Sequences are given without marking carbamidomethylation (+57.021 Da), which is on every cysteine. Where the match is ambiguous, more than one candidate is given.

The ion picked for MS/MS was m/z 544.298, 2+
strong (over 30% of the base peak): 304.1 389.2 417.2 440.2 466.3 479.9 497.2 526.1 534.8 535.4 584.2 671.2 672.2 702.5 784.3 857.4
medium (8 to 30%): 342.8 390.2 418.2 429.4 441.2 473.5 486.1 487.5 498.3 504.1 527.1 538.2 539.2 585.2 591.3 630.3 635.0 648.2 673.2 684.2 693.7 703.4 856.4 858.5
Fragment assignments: {"b3": 304.1, "a4": 389.2, "b4": 417.2, "b4 iso1": 418.2, "y4": 440.2, "y4 iso1": 441.2, "y9++": 466.3, "y5": 497.2, "y5 iso1": 498.3, "b5": 504.1, "precursor-H2O++": 535.4, "y6": 584.2, "y6 iso1": 585.2, "b6": 591.3, "b7-H2O": 630.3, "b7": 648.2, "y7": 671.2, "y7 iso1": 672.2, "y8": 784.3}
Peptide: VGFISSGPPAR (confidence 99%)
Formula: C49H78N14O14; Share of listed intensity explained: 60%; Backbone bonds with an ion: 6 of 10; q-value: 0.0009; Precursor neutral mass: 1086.581 Da; Stretches of unproven order: V1-G2, P8-R11

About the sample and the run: Protease used: trypsin. The experiment used CID for fragmentation. Low-resolution MS/MS; allow 0.5 m/z on fragment masses.